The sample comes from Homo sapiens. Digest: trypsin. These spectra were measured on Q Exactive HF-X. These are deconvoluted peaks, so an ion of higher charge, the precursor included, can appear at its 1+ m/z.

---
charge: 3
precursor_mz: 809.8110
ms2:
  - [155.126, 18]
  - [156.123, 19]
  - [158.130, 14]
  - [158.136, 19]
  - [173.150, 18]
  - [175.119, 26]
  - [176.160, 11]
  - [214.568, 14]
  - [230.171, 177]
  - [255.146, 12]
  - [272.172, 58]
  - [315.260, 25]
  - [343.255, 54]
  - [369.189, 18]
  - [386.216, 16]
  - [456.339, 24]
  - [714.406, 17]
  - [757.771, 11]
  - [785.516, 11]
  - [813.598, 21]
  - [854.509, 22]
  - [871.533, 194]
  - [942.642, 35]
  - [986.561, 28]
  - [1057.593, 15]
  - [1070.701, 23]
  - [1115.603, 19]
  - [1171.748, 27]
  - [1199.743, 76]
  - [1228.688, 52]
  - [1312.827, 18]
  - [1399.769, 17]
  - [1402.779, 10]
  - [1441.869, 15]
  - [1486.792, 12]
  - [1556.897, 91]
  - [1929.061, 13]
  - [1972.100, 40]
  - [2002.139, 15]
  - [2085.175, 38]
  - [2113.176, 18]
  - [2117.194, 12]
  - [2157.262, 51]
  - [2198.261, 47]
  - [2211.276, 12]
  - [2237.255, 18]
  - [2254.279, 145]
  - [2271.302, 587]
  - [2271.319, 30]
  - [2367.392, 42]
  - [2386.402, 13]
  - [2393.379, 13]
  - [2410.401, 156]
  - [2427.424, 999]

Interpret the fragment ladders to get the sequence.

Given a precursor m/z of 809.8110 and a charge of 3+, the neutral mass equals 2426.411 Da.

y-ion series, C-terminus onward, starting at 19.018 (water plus a proton):
y1 175.119: +156.101 = R
y2 272.172: +97.053 = P
y3 386.216: +114.044 = N
y5 871.533: +485.317 = possibly K(+229.16) + Q (order not shown)
y6 986.561: +115.028 = D
y7 1115.603: +129.042 = E
y8 1228.688: +113.085 = L/I
y 1972.100: +743.412 = a gap (residues unknown)
y 2085.175: +113.075 = L/I
The last y ion falls 342.24 short of MH+, which corresponds to L/I with the terminal +229.16

b ladder as read from the N-terminus, with a proton (1.007) as the base:
b1 343.255: +342.248 = L/I with the terminal +229.16
b2 456.339: +113.084 = L/I
b3 813.598: +357.259 = K(+229.16)
b4 942.642: +129.044 = E
b5 1070.701: +128.059 = Q
b6 1199.743: +129.042 = E
b7 1312.827: +113.084 = L/I
b8 1441.869: +129.042 = E
b9 1556.897: +115.028 = D

Putting the steps together: (+229.16)-LLK(+229.16)EQELED{485.317}NPR. This is not a full sequence. Mass does not tell L from I, so L stands for either.

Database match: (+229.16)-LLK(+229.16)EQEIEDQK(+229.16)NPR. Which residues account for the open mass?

The gap of 485.317 is QK(+229.16), calculated 485.316.
The peptide's calculated mass is 2426.410 Da.

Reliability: 99%
Peak labels: {"175.119": "y1", "230.171": "whole tag", "255.146": "y2-NH3", "272.172": "y2", "315.260": "a1", "343.255": "b1", "369.189": "y3-NH3", "386.216": "y3", "456.339": "b2", "813.598": "b3", "854.509": "y5-NH3", "871.533": "y5", "942.642": "b4", "986.561": "y6", "1070.701": "b5", "1115.603": "y7", "1171.748": "a6", "1199.743": "b6", "1228.688": "y8", "1312.827": "b7", "1441.869": "b8", "1556.897": "b9", "1972.100": "y12", "2085.175": "y13", "2427.424": "precursor"}